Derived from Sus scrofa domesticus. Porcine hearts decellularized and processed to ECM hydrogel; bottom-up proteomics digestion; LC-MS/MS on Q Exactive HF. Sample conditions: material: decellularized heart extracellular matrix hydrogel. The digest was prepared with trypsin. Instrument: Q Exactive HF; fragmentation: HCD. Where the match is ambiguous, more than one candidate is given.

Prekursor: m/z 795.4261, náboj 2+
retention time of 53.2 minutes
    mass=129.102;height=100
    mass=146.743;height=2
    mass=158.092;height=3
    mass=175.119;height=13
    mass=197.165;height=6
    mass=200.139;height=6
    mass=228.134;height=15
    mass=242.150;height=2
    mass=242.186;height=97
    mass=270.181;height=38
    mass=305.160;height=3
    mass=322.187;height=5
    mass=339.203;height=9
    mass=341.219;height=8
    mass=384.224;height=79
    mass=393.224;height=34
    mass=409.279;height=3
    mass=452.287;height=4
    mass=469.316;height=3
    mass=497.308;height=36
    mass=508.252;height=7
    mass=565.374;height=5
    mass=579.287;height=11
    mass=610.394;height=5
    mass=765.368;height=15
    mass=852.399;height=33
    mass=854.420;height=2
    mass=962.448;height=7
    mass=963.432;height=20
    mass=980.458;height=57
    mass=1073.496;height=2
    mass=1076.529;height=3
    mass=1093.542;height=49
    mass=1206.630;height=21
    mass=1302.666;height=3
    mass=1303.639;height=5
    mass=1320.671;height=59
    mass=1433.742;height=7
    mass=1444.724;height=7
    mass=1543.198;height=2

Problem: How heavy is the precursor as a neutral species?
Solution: 1588.838 Da; that is (m/z − 1.00728) times 2.

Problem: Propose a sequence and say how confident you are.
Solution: (cam)-VLNLIQSWADAFR
Reliability: 85%
Not ruled out: anything else, probability 15%

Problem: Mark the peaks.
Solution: a1+ = 129.102; a2+ = 242.186; b3+ = 384.224; y11+ = 1320.671; y8+ = 980.458; y9+ = 1093.542; b2+ = 270.181; b4+ = 497.308; y3+ = 393.224; y7+ = 852.399; y10+ = 1206.630; y8-NH3+ = 963.432; y6+ = 765.368; int. LN = 228.134; y1+ = 175.119; y5+ = 579.287; int. LNL = 341.219; y8-H2O+ = 962.448; y4+ = 508.252; y12+ = 1433.742; int. LN-CO = 200.139; y2+ = 322.187; y11-NH3+ = 1303.639; b5+ = 610.394; a4+ = 469.316; y2-NH3+ = 305.160; y11-H2O+ = 1302.666; y1-NH3+ = 158.092; int. IQ = 242.150

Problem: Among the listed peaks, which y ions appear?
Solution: y1, y2, y3, y4, y5, y6, y7, y8, y9, y10, y11 and y12.

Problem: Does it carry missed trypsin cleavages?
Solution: Zero.

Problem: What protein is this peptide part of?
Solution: Target of myb1 membrane trafficking protein (TOM1, A0A8D1FVC2), residues 117 to 129; number of other genes with the same peptide: 11.